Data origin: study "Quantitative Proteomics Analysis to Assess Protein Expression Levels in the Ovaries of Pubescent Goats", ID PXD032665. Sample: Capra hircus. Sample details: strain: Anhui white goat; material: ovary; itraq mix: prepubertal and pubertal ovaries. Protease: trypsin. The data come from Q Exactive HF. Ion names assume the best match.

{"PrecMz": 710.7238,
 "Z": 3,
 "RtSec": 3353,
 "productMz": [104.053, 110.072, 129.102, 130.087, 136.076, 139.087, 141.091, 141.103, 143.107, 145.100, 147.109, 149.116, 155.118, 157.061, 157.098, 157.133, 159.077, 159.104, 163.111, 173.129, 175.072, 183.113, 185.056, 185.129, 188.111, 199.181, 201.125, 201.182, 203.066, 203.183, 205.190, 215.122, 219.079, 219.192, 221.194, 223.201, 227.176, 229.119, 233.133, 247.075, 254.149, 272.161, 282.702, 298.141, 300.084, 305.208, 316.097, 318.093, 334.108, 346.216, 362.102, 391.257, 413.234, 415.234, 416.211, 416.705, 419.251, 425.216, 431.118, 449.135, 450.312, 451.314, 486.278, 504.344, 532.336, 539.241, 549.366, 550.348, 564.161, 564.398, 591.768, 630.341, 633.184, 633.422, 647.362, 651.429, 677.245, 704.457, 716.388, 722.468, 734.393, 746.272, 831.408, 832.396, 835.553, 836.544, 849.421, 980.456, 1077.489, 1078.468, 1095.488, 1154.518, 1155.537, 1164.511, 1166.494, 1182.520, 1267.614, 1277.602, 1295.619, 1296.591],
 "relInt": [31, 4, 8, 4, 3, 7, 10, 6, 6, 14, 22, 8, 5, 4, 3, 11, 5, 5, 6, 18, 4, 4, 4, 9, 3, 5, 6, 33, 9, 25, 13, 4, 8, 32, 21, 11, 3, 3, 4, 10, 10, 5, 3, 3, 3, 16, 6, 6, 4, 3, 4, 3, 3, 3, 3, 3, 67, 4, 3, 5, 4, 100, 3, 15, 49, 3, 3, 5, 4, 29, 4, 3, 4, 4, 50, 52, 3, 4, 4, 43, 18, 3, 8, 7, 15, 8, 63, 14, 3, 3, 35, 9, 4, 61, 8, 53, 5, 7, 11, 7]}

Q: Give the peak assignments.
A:
- imm. M, 104.053
- internal LA-CO, 157.133
- internal AS, 159.077
- internal N[+0.9840]S-CO, 175.072
- internal N[+0.9840]S-H2O, 185.056
- internal LA, 185.129
- internal IL-CO, 199.181
- internal N[+0.9840]S, 203.066
- internal DM-CO, 219.079
- internal IL, 227.176
- internal DM, 247.075
- internal LAS-H2O, 254.149
- internal LAS, 272.161
- y(2)++, 282.702
- whole tag, 305.208
- internal N[+0.9840]SD, 318.093
- internal DMD, 362.102
- a(1), 391.257
- b(1), 419.251
- y(1), 451.314
- a(2), 504.344
- b(2), 532.336
- y(2), 564.398
- b(3)-NH3, 630.341
- y(3)-H2O, 633.422
- b(3), 647.362
- y(3), 651.429
- y(4)-H2O, 704.457
- b(4)-H2O, 716.388
- y(4), 722.468
- b(4), 734.393
- b(5)-H2O, 831.408
- b(5)-NH3, 832.396
- y(5), 835.553
- b(5), 849.421
- b(6), 980.456
- b(7)-H2O, 1077.489
- b(7)-NH3, 1078.468
- b(7), 1095.488
- a(8), 1154.518
- b(8)-H2O, 1164.511
- b(8), 1182.520
- b(9)-H2O, 1277.602

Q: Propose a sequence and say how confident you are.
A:
- [+304.2054]-NLN[+0.9840]SDMDSILASLK[+304.2054] - 99%